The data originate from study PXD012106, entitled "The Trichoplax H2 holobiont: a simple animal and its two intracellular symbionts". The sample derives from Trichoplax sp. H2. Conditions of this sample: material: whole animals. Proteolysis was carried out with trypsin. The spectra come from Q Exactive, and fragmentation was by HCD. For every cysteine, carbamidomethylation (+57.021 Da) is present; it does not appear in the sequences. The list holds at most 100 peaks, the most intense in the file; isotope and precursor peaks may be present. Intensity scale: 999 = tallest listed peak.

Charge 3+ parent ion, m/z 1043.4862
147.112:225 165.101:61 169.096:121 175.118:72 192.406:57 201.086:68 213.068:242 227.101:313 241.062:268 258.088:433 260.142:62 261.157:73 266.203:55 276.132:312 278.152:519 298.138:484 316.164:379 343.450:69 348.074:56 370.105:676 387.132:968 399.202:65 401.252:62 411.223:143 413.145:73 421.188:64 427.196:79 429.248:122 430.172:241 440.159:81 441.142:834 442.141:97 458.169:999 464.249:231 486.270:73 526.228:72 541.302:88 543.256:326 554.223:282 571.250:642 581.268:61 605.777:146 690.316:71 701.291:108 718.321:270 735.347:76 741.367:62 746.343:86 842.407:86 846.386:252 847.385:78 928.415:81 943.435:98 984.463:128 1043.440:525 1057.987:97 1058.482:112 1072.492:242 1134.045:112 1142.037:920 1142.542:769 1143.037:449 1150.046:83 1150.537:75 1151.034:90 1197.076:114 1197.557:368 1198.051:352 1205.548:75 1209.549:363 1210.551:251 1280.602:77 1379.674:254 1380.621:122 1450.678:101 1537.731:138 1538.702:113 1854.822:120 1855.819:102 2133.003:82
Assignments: 147.112 (y1+) | 169.096 (internal-PA) | 201.086 (internal-EA) | 227.101 (internal-PE) | 258.088 (b2+) | 260.142 (y2-H2O+) | 261.157 (internal-LF) | 276.132 (internal-FQ) | 278.152 (y2+) | 298.138 (internal-PEA) | 316.164 (internal-PAF) | 387.132 (b3+) | 411.223 (internal-PEAL) | 429.248 (internal-PAFL) | 430.172 (a4+) | 440.159 (b4-H2O+) | 458.169 (b4+) | 464.249 (y4+) | 486.270 (internal-LFQP) | 543.256 (a5+) | 571.250 (b5+) | 718.321 (b6+) | 741.367 (y6+) | 842.407 (y7+) | 846.386 (b7+) | 847.385 (b7+ isotope) | 943.435 (b8+) | 984.463 (y18++) | 1057.987 (y19++) | 1058.482 (y19++ isotope) | 1072.492 (y9+) | 1142.037 (y21++) | 1142.542 (y21++ isotope) | 1143.037 (y21++ 2nd isotope) | 1197.076 (y22-H2O++) | 1197.557 (y22-NH3++) | 1198.051 (y22-NH3++ isotope) | 1209.549 (y10+) | 1210.551 (y10+ isotope) | 1379.674 (y12+) | 1450.678 (y13+) | 1537.731 (y14+) | 1854.822 (y17+) | 1855.819 (y17+ isotope)
Matches:
- CPEALFQPAFLGMESAGIHETTYNSVMK (99%)
Modifications: only the fixed ones
Precursor error: -2.7 ppm
Explained intensity: 70%
Cleavages seen: 20 of 27
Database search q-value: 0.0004
Measured neutral mass: 3127.437 Da
Order not shown by the fragments: C1-P2, G12-E14, G17-I18, E20-T21, Y23-N24, S25-V26